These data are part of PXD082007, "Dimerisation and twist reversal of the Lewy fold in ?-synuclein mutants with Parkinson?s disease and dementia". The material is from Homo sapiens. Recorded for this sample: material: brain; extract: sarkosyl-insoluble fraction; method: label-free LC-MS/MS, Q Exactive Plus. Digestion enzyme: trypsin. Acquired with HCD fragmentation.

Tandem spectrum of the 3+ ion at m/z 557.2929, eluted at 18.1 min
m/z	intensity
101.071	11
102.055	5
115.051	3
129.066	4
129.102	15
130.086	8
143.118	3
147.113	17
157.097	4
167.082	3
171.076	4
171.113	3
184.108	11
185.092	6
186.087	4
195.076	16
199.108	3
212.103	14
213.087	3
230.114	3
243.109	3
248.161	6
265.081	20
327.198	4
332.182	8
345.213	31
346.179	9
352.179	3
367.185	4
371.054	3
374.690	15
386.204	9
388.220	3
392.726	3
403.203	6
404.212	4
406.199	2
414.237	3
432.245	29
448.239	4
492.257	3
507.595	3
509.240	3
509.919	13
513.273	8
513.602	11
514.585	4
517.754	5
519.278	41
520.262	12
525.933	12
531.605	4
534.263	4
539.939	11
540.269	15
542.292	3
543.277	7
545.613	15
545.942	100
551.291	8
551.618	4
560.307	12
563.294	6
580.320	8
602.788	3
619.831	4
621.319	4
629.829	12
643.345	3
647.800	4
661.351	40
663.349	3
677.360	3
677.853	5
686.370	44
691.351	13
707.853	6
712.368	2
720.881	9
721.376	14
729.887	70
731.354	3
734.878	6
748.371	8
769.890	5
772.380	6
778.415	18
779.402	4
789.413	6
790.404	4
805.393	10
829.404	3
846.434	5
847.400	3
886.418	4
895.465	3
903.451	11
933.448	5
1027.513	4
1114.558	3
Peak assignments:
147.113 → y(1)
248.161 → y(2)
345.213 → y(3)
432.245 → y(4)
560.307 → y(5)
661.351 → y(6)
789.413 → y(7)
846.434 → y(8)
903.451 → y(9)
629.829 → y(12)(2+)
686.370 → y(13)(2+)
729.887 → y(14)(2+)
778.415 → y(15)(2+)
519.278 → y(15)(3+)
212.103 → b(2)
129.102 → y(1)-H2O
130.086 → y(1)-NH3
414.237 → y(4)-H2O
542.292 → y(5)-H2O
543.277 → y(5)-NH3
643.345 → y(6)-H2O
772.380 → y(7)-NH3
386.204 → y(7)-H2O(2+)
829.404 → y(8)-NH3
886.418 → y(9)-NH3
621.319 → y(12)-NH3(2+)
677.360 → y(13)-H2O(2+)
677.853 → y(13)-NH3(2+)
720.881 → y(14)-H2O(2+)
721.376 → y(14)-NH3(2+)
195.076 → b(2)-NH3
404.212 → b(8)-NH3(2+)
184.108 → a(2)
551.291 → prec-H2O(3+)
551.618 → prec-NH3(3+)
115.051 → internal-GG
157.097 → internal-PS-CO
167.082 → internal-PS-H2O
171.113 → internal-PT-CO
185.092 → internal-PS
186.087 → internal-QG
199.108 → internal-PT
230.114 → internal-QT
243.109 → internal-QGG
101.071 → immonium Q
Sequences that fit:
#1 NPSLRAQGGQTQSPTK (confident, 99%)
Mods: none | Theoretical neutral mass: 1668.8543 Da | Mass error: +1.5 ppm | Source protein: Adenylyl cyclase-associated protein 2 (CAP2, P40123) | Order not fixed by the main ion series: R5-Q7